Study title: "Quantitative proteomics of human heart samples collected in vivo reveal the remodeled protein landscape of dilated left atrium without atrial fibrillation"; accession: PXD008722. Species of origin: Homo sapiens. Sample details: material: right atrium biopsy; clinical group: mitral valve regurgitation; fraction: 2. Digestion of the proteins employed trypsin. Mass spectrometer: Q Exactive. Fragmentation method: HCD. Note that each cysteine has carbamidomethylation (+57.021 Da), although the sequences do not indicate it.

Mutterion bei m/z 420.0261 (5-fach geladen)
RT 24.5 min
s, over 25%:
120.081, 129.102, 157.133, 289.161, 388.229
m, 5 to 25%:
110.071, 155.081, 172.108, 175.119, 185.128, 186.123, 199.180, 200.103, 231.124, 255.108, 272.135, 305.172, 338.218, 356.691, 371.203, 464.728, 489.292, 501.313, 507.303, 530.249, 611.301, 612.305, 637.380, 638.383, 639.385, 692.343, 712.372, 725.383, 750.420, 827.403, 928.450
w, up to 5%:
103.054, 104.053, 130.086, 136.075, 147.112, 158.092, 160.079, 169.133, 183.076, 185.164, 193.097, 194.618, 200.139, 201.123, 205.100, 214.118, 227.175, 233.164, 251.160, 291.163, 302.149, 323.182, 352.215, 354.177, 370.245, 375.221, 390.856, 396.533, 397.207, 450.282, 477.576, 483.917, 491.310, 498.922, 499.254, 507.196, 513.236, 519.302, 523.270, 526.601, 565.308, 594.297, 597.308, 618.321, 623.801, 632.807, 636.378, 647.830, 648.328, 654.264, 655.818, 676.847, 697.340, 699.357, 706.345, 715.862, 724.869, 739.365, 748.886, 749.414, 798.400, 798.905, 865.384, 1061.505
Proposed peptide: ALGKHPVSCKDTPGFIVNR
Confidence: 0.99
Modifications: only the fixed ones; Monoisotopic mass: 2095.0997 Da; Precursor mass error: -2.6 ppm; Cleavages seen: 11 of 18; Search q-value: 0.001; Taxon: Homo sapiens; Neutral mass: 2095.094 Da; Residues the ladder does not order: A1-L2, G3-K4, P6-V7, S8-D11, P13-G14
Peaks accounted for:
m/z 388.23: y_3
m/z 120.08: immonium F
m/z 289.16: y_2
m/z 157.13: a_2
m/z 175.12: y_1
m/z 501.31: y_4
m/z 272.14: y_2-NH3
m/z 489.29: b_5-H2O
m/z 185.13: b_2
m/z 110.07: immonium H
m/z 186.12: int. GK
m/z 507.30: b_5
m/z 155.08: int. PG
m/z 371.20: y_3-NH3
m/z 798.91: b_15²⁺ 13C
m/z 158.09: y_1-NH3
m/z 724.87: b_14²⁺
m/z 194.62: y_3²⁺
m/z 251.16: y_4²⁺
m/z 648.33: b_12²⁺ 13C
m/z 565.31: y_10-NH3²⁺
m/z 647.83: b_12²⁺
m/z 323.18: int. GKH
m/z 798.40: b_15²⁺
m/z 715.86: b_14-H2O²⁺
m/z 352.22: b_7²⁺
m/z 302.15: int. PGF
m/z 214.12: int. VN
m/z 370.25: b_4
m/z 597.31: b_11²⁺
Likely interfering peptide: AKMTDFDRFK/3 at m/z 420.21, with y_1 147.11, b_2 200.14, y_3 450.28, y_5 712.37, y_6 827.40, y_7 928.45